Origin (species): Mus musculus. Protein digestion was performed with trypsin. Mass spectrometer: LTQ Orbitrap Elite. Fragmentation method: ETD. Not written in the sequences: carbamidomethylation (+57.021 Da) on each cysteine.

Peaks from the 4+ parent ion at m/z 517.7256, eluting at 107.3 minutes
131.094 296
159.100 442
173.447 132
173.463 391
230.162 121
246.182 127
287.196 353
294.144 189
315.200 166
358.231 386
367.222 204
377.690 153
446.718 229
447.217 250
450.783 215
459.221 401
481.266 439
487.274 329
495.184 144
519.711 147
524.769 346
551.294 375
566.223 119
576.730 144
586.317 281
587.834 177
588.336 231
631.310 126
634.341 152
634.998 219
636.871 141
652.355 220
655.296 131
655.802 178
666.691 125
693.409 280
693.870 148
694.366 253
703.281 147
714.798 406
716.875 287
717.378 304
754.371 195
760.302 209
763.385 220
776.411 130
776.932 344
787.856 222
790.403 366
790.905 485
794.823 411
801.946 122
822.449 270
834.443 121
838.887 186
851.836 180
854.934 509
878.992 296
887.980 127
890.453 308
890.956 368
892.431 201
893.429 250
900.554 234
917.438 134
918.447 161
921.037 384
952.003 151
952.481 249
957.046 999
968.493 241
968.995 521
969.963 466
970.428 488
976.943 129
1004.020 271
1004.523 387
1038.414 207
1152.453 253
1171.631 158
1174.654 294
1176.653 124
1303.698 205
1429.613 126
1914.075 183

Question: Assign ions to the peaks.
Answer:
ion	m/z
z1	131.094
z2	230.162
y2	246.182
z3	367.222
z6++	377.690
z7++	459.221
z4	481.266
c4	495.184
c9++	519.711
c5	566.223
c10++	576.730
z10++	655.296
z10++ M+1	655.802
c6	703.281
c12++	714.798
z6	754.371
c7	760.302
z13++	787.856
c13++	794.823
c14++	851.836
z7	917.438
z7+H	918.447
c9	1038.414
c10	1152.453

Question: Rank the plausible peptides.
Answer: DCTTAHGMFNYICNHVK (high, 99%)

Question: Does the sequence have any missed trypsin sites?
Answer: Count: 0.